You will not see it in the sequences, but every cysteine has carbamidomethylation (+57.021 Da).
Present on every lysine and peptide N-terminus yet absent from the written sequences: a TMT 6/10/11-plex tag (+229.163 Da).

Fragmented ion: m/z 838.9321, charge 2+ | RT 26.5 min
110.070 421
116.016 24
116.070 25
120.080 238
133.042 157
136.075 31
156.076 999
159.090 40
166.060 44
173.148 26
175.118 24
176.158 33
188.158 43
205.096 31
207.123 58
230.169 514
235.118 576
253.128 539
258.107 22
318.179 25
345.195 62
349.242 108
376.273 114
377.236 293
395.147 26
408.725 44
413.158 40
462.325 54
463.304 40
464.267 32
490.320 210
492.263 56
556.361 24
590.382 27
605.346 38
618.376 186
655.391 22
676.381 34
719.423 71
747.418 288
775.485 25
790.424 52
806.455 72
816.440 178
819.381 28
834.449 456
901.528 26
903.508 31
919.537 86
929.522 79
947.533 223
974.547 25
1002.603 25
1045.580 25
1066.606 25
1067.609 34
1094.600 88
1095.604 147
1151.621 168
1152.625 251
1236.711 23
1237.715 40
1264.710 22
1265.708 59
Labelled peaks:
y1 +H: 156.076
y2 +P: 253.128
y3 +C: 413.158
b1 +F: 377.236
b2 +I: 490.320
b3 +Q: 618.376
b4 +E: 747.418
b5 +S: 834.449
b6 +I: 947.533
b7 +F: 1094.600
b8 +G: 1151.621
b9 +L: 1264.710
y2-H2O: 235.118
y3-H2O: 395.147
b5-H2O: 816.440
b6-H2O: 929.522
a1: 349.242
a2: 462.325
a3: 590.382
a4: 719.423
a5: 806.455
a6: 919.537
a7: 1066.606
a9: 1236.711
internal FG: 205.096
internal QE: 258.107
internal IFG: 318.179
Imm-H: 110.070
Imm-F: 120.080
Imm-C(cam): 133.042
cleaved tag: 230.169
ID: FIQESIFGLCPH
Certainty: near certain
Modifications: only the fixed ones
Calculated monoisotopic mass: 1675.8595 Da
Mass error: -5.9 ppm
Cleavages seen: 11 of 11
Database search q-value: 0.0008
Specificity: one end was not made by the enzyme

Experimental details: Peptides were produced with trypsin as the protease. Frag. method: HCD.